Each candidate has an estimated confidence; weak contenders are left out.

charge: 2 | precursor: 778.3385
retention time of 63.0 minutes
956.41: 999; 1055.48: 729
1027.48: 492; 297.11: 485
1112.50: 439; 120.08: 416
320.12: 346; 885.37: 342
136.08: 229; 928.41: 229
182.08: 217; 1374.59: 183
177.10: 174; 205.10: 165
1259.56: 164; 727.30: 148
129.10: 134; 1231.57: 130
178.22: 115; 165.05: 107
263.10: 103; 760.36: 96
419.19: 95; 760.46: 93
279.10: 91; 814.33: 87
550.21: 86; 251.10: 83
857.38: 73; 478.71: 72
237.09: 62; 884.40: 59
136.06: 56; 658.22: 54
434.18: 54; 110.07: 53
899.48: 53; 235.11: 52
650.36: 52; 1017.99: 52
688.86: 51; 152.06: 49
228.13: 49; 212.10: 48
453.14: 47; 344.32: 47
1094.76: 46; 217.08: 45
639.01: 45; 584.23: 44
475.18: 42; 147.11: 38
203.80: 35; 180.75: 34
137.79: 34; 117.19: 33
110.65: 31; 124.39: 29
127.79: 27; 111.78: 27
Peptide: [Gln->pyro-Glu]-QSERQDSAAVGFDY
Match probability: 0.99
Next best: none in contention
Chemical formula: C66H94N18O26; Calculated mass: 1554.6587 Da; Precursor error: +2.4 ppm; Explained intensity: 78%; Bonds covered: 8 of 13; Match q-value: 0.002; Measured neutral mass: 1554.662 Da; Residues whose order the peaks leave open: Q1-D6
Marked peaks:
956.41: 999 <b9>; 1055.48: 729 <b10>
1027.48: 492 <a10>; 297.11: 485 <y2>
1112.50: 439 <b11>; 120.08: 416 <F immonium>
320.12: 346 <GFD internal>; 885.37: 342 <b8>
136.08: 229 <Y immonium>; 928.41: 229 <a9>
182.08: 217 <y1>; 1374.59: 183 <b13>
177.10: 174 <GF-CO internal>; 205.10: 165 <GF internal>
1259.56: 164 <b12>; 727.30: 148 <b6>
129.10: 134 <?>; 1231.57: 130 <a12>
178.22: 115 <?>; 165.05: 107 <?>
263.10: 103 <FD internal>; 760.36: 96 <?>
419.19: 95 <VGFD internal>; 760.46: 93 <?>
279.10: 91 <y2-H2O>; 814.33: 87 <b7>
550.21: 86 <?>; 251.10: 83 <?>
857.38: 73 <a8>; 478.71: 72 <b9^2+>
237.09: 62 <?>; 884.40: 59 <?>
136.06: 56 <?>; 658.22: 54 <?>
434.18: 54 <b8-H2O^2+>; 110.07: 53 <?>
899.48: 53 <?>; 235.11: 52 <FD-CO internal>
650.36: 52 <?>; 1017.99: 52 <?>
688.86: 51 <?>; 152.06: 49 <?>
228.13: 49 <AVG internal>; 212.10: 48 <?>
453.14: 47 <?>; 344.32: 47 <?>
1094.76: 46 <?>; 217.08: 45 <SE internal>
639.01: 45 <?>; 584.23: 44 <?>
475.18: 42 <?>; 147.11: 38 <?>
203.80: 35 <?>; 180.75: 34 <?>
137.79: 34 <?>; 117.19: 33 <?>
110.65: 31 <?>; 124.39: 29 <?>
127.79: 27 <?>; 111.78: 27 <?>

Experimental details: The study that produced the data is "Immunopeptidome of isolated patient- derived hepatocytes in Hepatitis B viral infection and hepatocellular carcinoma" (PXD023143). Sample from Homo sapiens. Sample conditions: extract: HLA-I bound peptides (immunoprecipitation). Enzyme field: none; sample not digested. Instrument: Orbitrap Fusion Lumos (fragmentation by HCD).